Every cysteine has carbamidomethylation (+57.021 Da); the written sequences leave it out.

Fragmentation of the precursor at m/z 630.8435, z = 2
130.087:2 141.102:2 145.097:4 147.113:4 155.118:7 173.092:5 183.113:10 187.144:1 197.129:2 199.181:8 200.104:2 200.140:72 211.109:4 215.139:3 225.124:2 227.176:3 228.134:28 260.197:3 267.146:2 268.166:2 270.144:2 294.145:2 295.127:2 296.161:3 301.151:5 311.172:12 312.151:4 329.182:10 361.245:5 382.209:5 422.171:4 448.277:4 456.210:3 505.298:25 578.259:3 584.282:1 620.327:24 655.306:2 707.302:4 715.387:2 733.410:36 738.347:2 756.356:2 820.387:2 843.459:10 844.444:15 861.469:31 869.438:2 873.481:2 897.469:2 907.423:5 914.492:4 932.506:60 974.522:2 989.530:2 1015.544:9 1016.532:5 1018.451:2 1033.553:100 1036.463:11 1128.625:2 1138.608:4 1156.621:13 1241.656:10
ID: NLTAQIDGSTLK
Match probability: 99%
Monoisotopic mass: 1259.6721 Da | Precursor error: +0.3 ppm | Share of listed intensity explained: 80% | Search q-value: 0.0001
Peaks accounted for: 1033.55 y(10)+, 200.14 a(2)+, 932.51 y(9)+, 733.41 y(7)+, 861.47 y(8)+, 228.13 b(2)+, 505.30 y(5)+, 620.33 y(6)+, 844.44 y(8)-NH3+, 311.17 b(3)-H2O+, 843.46 y(8)-H2O+, 329.18 b(3)+, 1015.54 y(10)-H2O+, 382.21 b(4)-H2O+, 173.09 internal TA, 361.25 y(3)+, 301.15 internal TAQ, 1016.53 y(10)-NH3+, 147.11 y(1)+, 211.11 b(2)-NH3+, 448.28 y(4)+, 145.10 internal TA-CO, 914.49 y(9)-H2O+, 260.20 y(2)+, 215.14 internal LT, 200.10 internal AQ, 197.13 internal LT-H2O, 130.09 y(1)-NH3+, 1128.63 y(11)-H2O+, 187.14 internal LT-CO

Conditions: Species in the dataset: Spodoptera frugiperda and Trichoplusia ni. Experimental condition: strain: High Five; material: cells; extract: tryptic peptides, high pH reversed-phase prefractionated; method: MaxQuant Andromeda peak list, HCD FTMS. Protein cleavage by trypsin. Peaks come from MaxQuant's processed lists, in which most multiply charged fragments are given as 1+.